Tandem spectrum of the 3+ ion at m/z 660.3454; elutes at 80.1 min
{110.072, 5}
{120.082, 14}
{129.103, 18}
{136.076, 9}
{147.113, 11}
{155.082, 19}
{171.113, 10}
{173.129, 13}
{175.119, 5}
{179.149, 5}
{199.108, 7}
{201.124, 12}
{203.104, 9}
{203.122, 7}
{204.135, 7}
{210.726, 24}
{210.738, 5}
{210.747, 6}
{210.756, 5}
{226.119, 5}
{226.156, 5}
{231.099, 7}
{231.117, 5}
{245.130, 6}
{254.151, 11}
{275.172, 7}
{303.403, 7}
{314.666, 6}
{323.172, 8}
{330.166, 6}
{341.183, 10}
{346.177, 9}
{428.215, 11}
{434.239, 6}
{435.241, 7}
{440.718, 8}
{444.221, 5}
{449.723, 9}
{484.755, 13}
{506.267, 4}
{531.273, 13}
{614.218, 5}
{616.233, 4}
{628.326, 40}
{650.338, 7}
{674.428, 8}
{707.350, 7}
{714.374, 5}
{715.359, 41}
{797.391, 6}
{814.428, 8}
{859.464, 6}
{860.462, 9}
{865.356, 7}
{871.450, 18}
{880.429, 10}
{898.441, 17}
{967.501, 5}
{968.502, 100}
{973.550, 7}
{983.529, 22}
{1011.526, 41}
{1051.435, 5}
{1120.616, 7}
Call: TEGRPQQTLPGVSPPGMAR, almost certain
PTMs: none | Precursor mass error: +4.5 ppm | Share of listed intensity explained: 57% | Backbone bonds with an ion: 11 of 18 | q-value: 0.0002 | Measured neutral mass: 1978.014 Da | Specificity: one end was not made by the enzyme | Order not fixed by the main ion series: T1-E2, G3-R4, P5-Q7, P15-A18
What each peak is:
175.119,y1
531.273,y5
628.326,y6
314.666,y6²⁺
715.359,y7
814.428,y8
871.450,y9
968.502,y10
484.755,y10²⁺
231.099,b2
444.221,b4
797.391,b7
898.441,b8
449.723,b8²⁺
1011.526,b9
506.267,b9²⁺
880.429,b8-H2O
440.718,b8-H2O²⁺
203.104,a2
983.529,a9
155.082,internal PG
226.119,internal PQ
254.151,internal PGV
341.183,internal PGVS

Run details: The sample was sourced from Drosophila melanogaster. The sample was digested using trypsin. The fragmentation method was HCD.